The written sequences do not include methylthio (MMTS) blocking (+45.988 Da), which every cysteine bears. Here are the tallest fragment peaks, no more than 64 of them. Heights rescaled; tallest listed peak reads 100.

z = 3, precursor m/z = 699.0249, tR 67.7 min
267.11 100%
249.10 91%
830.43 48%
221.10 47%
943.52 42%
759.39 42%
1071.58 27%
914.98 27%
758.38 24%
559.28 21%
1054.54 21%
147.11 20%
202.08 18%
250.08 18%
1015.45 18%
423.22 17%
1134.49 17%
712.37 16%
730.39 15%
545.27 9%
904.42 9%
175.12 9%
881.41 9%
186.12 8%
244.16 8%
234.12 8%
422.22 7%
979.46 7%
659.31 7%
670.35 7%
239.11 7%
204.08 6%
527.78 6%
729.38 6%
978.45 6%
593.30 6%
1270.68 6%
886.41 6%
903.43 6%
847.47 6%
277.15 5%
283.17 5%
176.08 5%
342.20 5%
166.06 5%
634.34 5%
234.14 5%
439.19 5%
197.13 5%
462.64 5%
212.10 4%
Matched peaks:
y1: 147.11
y2: 234.14
y4: 422.22
y5: 559.28
y7: 759.39
y8: 830.43
y9: 943.52
y10: 1071.58
y17^2+: 914.98
b2: 267.11
y10-NH3: 1054.54
y10-NH3^2+: 527.78
y12-NH3^2+: 634.34
b2-H2O: 249.10
a2: 239.11
internal-GK: 186.12
internal-PGK: 283.17
internal-PGKFD: 545.27
internal-PGKFDN: 659.31
Match: EHPGKFDNVQLASLHSTSK - 0.99
Formula: C91H143N27O30; Theoretical neutral mass: 2094.0494 Da; Intensity explained: 60%; Backbone bonds with an ion: 9 of 18; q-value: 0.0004; From protein: Alanine aminotransferase, mitochondrial (ALT1, P52893); Residues whose order the peaks leave open: E1-H2, P3-V9, S13-L14, S16-T17

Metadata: In terms of species, the sample is from Saccharomyces cerevisiae. Sample details: material: whole cell lysate, affinity pulldown eluate; medium: YPD; time: mid-exponential phase. Digestion of the proteins employed trypsin. The instrument was Q Exactive.